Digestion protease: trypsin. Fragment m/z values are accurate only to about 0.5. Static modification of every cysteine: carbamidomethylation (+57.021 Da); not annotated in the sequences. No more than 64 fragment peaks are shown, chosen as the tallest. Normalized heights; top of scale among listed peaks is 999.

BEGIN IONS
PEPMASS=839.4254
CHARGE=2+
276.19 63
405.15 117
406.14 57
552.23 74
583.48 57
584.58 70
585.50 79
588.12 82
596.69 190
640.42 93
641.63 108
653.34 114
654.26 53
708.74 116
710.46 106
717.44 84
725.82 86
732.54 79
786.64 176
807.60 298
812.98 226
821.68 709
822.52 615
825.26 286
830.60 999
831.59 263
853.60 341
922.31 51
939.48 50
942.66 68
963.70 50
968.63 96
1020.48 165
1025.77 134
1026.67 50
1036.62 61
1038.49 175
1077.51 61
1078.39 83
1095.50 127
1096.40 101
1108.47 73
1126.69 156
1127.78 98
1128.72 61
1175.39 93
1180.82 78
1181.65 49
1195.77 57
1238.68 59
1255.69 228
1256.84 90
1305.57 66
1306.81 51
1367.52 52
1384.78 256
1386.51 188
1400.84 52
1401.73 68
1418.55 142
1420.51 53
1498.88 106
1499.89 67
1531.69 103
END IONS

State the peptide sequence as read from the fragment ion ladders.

Since the precursor at m/z 839.4254 has charge 2+, its neutral mass is 1676.836 Da.

Take water plus a proton (19.018) as the start and read the y series from the C-terminus:
y ion 583.48: +564.46 = residues not identified by this step
y ion 640.42: +56.94 = G
y ion 853.60: +213.18 = a gap consistent with G + R, or N + V
y ion 968.63: +115.03 = D
y ion 1025.77: +57.14 = G
y ion 1126.69: +100.92 = T
y ion 1255.69: +129.00 = E
y ion 1384.78: +129.09 = E
y ion 1498.88: +114.10 = N
End of the y ladder to MH+: 178.96 = residues not identified by this step

From a start of one proton (1.007), the b ions read from the N-terminal end:
b ion 552.23: +551.22 = residues not identified by this step
b ion 653.34: +101.11 = T
b ion 710.46: +57.12 = G
b ion 825.26: +114.80 = D
b ion 939.48: +114.22 = N
b ion 1038.49: +99.01 = V
b ion 1095.50: +57.01 = G
b ion 1305.57: +210.07 = a gap consistent with L/I + P
b ion 1531.69: +226.12 = a gap consistent with E + P, or L/I + L/I
Subtracting water and the last b ion from MH+: 128.14 = K/Q

Partial sequence: [178.96 Da]NEETGDNVG[210.07 Da][226.12 Da](K/Q).

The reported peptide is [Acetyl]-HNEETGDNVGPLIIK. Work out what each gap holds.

- [Acetyl]-H: calculated 179.069, observed 178.96
- PL: calculated 210.137, observed 210.07
- II: calculated 226.168, observed 226.12
Whole peptide: calculated 1676.837 Da, measured 1676.836.

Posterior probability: 85%
Explained peaks: 276.19: b2-H2O; 405.15: b3-H2O; 552.23: b4; 583.48: y5; 640.42: y6; 653.34: b5; 654.26: b5 isotope; 710.46: b6; 825.26: b7; 830.60: precursor-H2O++; 853.60: y8; 922.31: b8-NH3; 939.48: b8; 968.63: y9; 1020.48: b9-H2O; 1025.77: y10; 1026.67: y10 isotope; 1038.49: b9; 1077.51: b10-H2O; 1078.39: b10-NH3; 1095.50: b10; 1096.40: b10 isotope; 1126.69: y11; 1127.78: y11 isotope; 1238.68: y12-NH3; 1255.69: y12; 1256.84: y12 isotope; 1305.57: b12; 1384.78: y13; 1400.84: b13-H2O; 1401.73: b13-NH3; 1498.88: y14; 1499.89: y14 isotope; 1531.69: b14